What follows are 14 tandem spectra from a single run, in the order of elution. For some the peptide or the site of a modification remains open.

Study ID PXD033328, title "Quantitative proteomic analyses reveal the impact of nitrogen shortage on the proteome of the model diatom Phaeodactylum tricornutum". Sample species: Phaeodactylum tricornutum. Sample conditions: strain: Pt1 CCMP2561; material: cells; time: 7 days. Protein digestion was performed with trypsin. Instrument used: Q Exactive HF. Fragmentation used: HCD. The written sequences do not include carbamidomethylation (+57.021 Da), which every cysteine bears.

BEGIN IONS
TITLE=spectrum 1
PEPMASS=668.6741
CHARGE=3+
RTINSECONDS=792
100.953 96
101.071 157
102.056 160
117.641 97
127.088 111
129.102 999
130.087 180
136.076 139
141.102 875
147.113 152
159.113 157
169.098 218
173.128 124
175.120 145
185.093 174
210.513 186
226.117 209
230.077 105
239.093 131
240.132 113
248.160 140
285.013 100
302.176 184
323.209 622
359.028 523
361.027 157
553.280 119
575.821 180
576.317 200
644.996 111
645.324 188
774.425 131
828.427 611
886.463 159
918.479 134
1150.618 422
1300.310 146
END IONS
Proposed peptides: {"APPQGQGAM[Oxidation]PPKPQTAQQR": 0.60}
Assignments:
- 101.071: Q immonium
- 141.102: a2
- 169.098: b2
- 175.120: y1
- 323.209: internal PPK
- 575.821: y10(2+)
- 644.996: y18(3+)
- 828.427: y7
- 886.463: y17-64(2+)
- 918.479: y17(2+)
- 1150.618: y10

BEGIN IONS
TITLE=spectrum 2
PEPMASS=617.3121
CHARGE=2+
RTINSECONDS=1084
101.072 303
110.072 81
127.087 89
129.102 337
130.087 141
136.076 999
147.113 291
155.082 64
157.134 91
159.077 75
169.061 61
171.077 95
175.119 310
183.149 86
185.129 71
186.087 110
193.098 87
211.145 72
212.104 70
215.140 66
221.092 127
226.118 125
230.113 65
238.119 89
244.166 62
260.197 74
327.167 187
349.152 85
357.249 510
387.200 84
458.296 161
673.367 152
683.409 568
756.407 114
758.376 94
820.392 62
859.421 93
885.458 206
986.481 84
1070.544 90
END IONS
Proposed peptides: {"YGQSDPQTPLK": 0.99}
Assignments:
- 101.072: Q immonium
- 129.102: y1-18
- 130.087: y1-17
- 136.076: Y immonium
- 147.113: y1
- 183.149: internal PL-28
- 186.087: internal GQ
- 193.098: a2
- 211.145: internal PL
- 212.104: internal QT-18
- 221.092: b2
- 226.118: internal PQ
- 230.113: internal QT
- 260.197: y2
- 327.167: internal PQT
- 349.152: b3
- 357.249: y3
- 458.296: y4
- 683.409: y6
- 885.458: y8
- 1070.544: y10

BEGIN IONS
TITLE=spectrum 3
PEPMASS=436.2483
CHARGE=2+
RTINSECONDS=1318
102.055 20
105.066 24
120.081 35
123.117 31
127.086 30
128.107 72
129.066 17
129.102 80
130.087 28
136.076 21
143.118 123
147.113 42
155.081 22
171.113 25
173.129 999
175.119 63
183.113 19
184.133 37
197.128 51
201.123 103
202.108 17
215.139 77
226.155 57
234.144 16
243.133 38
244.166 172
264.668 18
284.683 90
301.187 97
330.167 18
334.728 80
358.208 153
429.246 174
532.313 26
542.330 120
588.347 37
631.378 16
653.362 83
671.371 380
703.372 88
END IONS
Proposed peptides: {"SIELAGGPK": 0.99}
Assignments:
- 102.055: E immonium
- 127.086: internal GP-28
- 129.066: internal AG
- 129.102: y1-18
- 130.087: y1-17
- 147.113: y1
- 155.081: internal GP
- 173.129: a2
- 183.113: b2-18
- 201.123: b2
- 215.139: internal IE-28
- 226.155: y2-18
- 243.133: internal IE
- 244.166: y2
- 301.187: y3
- 330.167: b3
- 358.208: y4
- 429.246: y5
- 542.330: y6
- 653.362: y7-18
- 671.371: y7

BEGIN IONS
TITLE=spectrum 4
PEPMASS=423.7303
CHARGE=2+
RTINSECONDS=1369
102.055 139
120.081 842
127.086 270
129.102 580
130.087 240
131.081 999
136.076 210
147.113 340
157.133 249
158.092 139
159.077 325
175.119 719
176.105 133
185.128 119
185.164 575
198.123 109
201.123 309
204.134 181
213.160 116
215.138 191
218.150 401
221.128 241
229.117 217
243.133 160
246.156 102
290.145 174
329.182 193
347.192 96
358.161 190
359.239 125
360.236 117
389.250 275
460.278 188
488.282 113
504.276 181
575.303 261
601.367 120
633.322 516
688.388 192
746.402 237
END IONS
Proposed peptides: {"SALDIEAK": 0.99}
Assignments:
- 102.055: E immonium
- 129.102: y1-18
- 130.087: y1-17
- 131.081: a2
- 147.113: y1
- 159.077: b2
- 201.123: y2-17
- 218.150: y2
- 329.182: y3-18
- 347.192: y3
- 358.161: internal DIE
- 460.278: y4
- 575.303: y5
- 688.388: y6

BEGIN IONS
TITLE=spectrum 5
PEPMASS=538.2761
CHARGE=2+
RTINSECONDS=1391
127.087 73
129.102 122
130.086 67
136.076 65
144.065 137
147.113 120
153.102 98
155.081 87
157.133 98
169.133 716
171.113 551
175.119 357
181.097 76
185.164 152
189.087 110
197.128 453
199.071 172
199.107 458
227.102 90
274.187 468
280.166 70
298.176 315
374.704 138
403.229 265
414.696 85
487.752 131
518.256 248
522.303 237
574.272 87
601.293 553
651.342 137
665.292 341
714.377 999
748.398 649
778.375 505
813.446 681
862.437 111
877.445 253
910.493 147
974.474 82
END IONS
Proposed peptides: {"TPVIM[Oxidation]DEVR": 0.99}
Assignments:
- 171.113: a2
- 175.119: y1
- 181.097: b2-18
- 199.107: b2
- 274.187: y2
- 280.166: b3-18
- 298.176: b3
- 403.229: y3
- 487.752: y8(2+)
- 518.256: y4
- 601.293: y5-64
- 665.292: y5
- 714.377: y6-64
- 778.375: y6
- 813.446: y7-64
- 877.445: y7
- 910.493: y8-64

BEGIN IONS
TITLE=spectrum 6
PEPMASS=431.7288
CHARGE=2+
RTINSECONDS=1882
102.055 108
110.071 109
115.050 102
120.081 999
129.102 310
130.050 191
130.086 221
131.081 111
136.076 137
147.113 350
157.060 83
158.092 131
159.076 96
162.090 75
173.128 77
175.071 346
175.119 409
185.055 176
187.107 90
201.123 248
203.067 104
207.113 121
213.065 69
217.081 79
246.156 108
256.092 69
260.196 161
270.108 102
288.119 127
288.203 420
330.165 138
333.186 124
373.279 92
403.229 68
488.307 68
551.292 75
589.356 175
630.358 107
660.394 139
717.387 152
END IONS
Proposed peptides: {"DSATDLLK": 0.99}
Assignments:
- 129.102: y1-18
- 130.086: y1-17
- 147.113: y1
- 175.071: a2
- 185.055: b2-18
- 203.067: b2
- 256.092: b3-18
- 260.196: y2
- 270.108: internal ATD-18
- 288.119: internal ATD
- 330.165: internal TDL
- 373.279: y3
- 488.307: y4
- 589.356: y5
- 660.394: y6

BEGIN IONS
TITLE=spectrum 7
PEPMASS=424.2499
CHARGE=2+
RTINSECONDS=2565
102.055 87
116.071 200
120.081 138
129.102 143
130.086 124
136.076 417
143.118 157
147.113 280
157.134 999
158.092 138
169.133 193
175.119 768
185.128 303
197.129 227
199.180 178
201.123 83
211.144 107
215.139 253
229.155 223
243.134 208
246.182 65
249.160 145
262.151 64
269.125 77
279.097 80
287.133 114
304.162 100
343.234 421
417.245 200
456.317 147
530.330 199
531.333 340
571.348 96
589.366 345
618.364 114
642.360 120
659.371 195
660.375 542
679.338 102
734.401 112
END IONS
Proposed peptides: {"IYDLPVK": 0.99}
Assignments:
- 129.102: y1-18
- 130.086: y1-17
- 136.076: Y immonium
- 147.113: y1
- 229.155: y2-17
- 246.182: y2
- 249.160: a2
- 343.234: y3
- 456.317: y4
- 571.348: y5
- 734.401: y6

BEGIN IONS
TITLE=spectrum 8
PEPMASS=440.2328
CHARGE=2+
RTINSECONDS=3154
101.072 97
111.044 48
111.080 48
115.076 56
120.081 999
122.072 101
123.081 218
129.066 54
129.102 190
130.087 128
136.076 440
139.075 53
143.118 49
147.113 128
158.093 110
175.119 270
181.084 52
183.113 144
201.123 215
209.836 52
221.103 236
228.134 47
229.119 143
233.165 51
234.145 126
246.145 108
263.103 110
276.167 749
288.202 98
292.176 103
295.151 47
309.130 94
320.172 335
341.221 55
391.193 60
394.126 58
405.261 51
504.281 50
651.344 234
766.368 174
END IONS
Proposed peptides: {"LDFLDTR": 0.99}
Assignments:
- 120.081: F immonium
- 158.093: y1-17
- 175.119: y1
- 201.123: a2
- 229.119: b2
- 263.103: internal DF
- 276.167: y2
- 391.193: y3
- 504.281: y4
- 651.344: y5
- 766.368: y6

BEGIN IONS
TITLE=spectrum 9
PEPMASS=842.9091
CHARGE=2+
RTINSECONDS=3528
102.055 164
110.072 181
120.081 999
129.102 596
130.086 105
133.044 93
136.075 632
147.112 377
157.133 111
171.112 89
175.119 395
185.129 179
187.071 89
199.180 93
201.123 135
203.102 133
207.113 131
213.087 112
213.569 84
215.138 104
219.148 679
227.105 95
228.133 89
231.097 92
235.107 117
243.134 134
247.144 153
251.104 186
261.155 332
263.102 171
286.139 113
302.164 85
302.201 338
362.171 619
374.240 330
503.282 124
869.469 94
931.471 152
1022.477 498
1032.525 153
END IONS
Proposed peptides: {"VFDYQTGEELELNK": 0.99}
Assignments:
- 102.055: E immonium
- 120.081: F immonium
- 129.102: y1-18
- 130.086: y1-17
- 136.075: Y immonium
- 147.112: y1
- 187.071: internal GE
- 215.138: internal EL-28
- 219.148: a2
- 228.133: internal LN
- 235.107: internal FD-28
- 243.134: internal EL
- 247.144: b2
- 261.155: y2
- 263.102: internal FD
- 362.171: b3
- 374.240: y3
- 503.282: y4
- 931.471: y8
- 1032.525: y9

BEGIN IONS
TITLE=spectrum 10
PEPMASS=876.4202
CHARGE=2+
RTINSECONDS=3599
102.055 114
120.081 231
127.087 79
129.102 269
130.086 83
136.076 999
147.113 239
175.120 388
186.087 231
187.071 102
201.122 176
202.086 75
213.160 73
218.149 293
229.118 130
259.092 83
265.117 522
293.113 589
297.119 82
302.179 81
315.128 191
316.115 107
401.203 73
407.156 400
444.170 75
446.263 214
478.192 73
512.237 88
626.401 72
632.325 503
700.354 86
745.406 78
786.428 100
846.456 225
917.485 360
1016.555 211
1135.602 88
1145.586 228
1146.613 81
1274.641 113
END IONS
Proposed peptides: {"YENAEEVATIGEEVAK": 0.99}
Assignments:
- 102.055: E immonium
- 129.102: y1-18
- 130.086: y1-17
- 136.076: Y immonium
- 147.113: y1
- 186.087: internal NA
- 187.071: internal GE
- 201.122: y2-17
- 218.149: y2
- 229.118: internal EV
- 259.092: internal EE
- 265.117: a2
- 293.113: b2
- 297.119: internal ENA-18
- 315.128: internal ENA
- 316.115: internal GEE
- 401.203: internal EVAT
- 407.156: b3
- 444.170: internal ENAE
- 446.263: y4
- 478.192: b4
- 632.325: y6
- 745.406: y7
- 846.456: y8
- 917.485: y9
- 1016.555: y10
- 1145.586: y11
- 1274.641: y12

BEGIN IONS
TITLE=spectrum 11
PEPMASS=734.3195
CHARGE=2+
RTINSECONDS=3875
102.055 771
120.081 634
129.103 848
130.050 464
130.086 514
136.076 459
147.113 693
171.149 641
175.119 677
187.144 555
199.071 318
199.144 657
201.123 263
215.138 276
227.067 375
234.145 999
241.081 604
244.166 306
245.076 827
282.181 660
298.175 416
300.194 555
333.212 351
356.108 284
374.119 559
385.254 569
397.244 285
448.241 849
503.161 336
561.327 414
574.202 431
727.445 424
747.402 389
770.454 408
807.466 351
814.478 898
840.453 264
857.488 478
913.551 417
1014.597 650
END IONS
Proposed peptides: {"[Acetyl]-SEDEAM[Oxidation]WIDVSK": 0.99}
Assignments:
- 102.055: a1
- 129.103: y1-18
- 130.050: b1
- 130.086: y1-17
- 147.113: y1
- 234.145: y2
- 241.081: b2-18
- 333.212: y3
- 356.108: b3-18
- 374.119: b3
- 448.241: y4
- 503.161: b4
- 561.327: y5
- 574.202: b5
- 747.402: y6

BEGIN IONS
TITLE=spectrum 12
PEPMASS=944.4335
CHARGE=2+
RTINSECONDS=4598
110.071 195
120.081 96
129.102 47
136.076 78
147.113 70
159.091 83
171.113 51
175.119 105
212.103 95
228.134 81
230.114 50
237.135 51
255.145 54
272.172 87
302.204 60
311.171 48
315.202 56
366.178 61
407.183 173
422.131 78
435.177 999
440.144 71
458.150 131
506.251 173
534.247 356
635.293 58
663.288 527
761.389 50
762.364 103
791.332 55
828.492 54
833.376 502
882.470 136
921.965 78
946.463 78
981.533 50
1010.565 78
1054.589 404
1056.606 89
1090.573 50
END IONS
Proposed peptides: {"FDTGPSFFSGINSDTPAK": 0.60}
Assignments:
- 120.081: F immonium
- 129.102: y1-18
- 147.113: y1
- 315.202: y3

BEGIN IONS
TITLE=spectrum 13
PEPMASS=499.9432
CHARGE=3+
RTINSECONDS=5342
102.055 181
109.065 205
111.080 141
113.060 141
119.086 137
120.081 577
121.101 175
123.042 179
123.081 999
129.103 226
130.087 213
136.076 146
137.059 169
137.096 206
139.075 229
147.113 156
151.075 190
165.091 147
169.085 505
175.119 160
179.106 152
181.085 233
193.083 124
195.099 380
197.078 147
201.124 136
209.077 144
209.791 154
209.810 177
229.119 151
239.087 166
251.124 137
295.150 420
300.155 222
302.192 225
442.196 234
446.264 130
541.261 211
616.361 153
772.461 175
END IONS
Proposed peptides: {"TPDQVVEIAVEAVK": 0.90}
Assignments:
- 102.055: E immonium
- 129.103: y1-18
- 130.087: y1-17
- 147.113: y1
- 442.196: b4
- 446.264: y4
- 541.261: b5
- 616.361: y6

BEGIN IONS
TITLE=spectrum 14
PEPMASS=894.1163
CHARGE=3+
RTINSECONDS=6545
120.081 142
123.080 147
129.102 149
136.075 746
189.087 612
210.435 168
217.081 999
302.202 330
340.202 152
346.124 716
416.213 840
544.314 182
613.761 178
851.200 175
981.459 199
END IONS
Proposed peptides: {"SEELVEELNYELVQSNFLKPGDK": 0.60}
Assignments:
- 120.081: F immonium
- 129.102: y1-18
- 136.075: Y immonium
- 189.087: a2
- 217.081: b2
- 346.124: b3
- 416.213: y4
- 544.314: y5